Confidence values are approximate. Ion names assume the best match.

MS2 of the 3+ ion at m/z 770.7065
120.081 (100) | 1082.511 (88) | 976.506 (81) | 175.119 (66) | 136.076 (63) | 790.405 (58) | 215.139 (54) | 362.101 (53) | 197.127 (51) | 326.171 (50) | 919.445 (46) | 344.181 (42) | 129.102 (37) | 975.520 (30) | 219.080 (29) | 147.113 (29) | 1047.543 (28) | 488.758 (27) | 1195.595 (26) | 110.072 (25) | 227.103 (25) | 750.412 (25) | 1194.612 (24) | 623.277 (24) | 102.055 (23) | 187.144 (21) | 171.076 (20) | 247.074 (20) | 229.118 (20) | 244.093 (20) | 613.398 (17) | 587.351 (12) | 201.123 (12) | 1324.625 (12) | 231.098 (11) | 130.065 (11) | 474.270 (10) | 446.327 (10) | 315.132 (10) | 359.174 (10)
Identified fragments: {"102.055": "imm. E", "120.081": "imm. F", "136.076": "imm. Y", "175.119": "y1", "201.123": "internal-DL-CO", "219.080": "a2", "227.103": "internal-PQ(+0.98)", "229.118": "internal-DL", "244.093": "internal-NE", "247.074": "b2", "315.132": "internal-NEA", "362.101": "b3", "474.270": "y4", "488.758": "y8++", "587.351": "y5", "750.412": "y6", "976.506": "y8", "1047.543": "y9", "1194.612": "y10"}
Suggested sequence: DMDLVEVNEAFAPQ(+0.98)YLAVER (90%)
Molecular formula: C102H156N24O35S | Monoisotopic mass: 2309.0886 Da | Precursor error: +3.9 ppm | Intensity explained: 49% | Bond coverage: 9 of 19 | Protein: 3-ketoacyl-CoA thiolase, mitochondrial (ACAA2, P42765) | Location: 313-332 | Organism: Homo sapiens

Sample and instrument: Species of origin: Homo sapiens. Recorded for this sample: material: liver tissue; method: LC-MS/MS, Q Exactive HF. Proteins were subjected to digestion with trypsin. Dissociation method: HCD.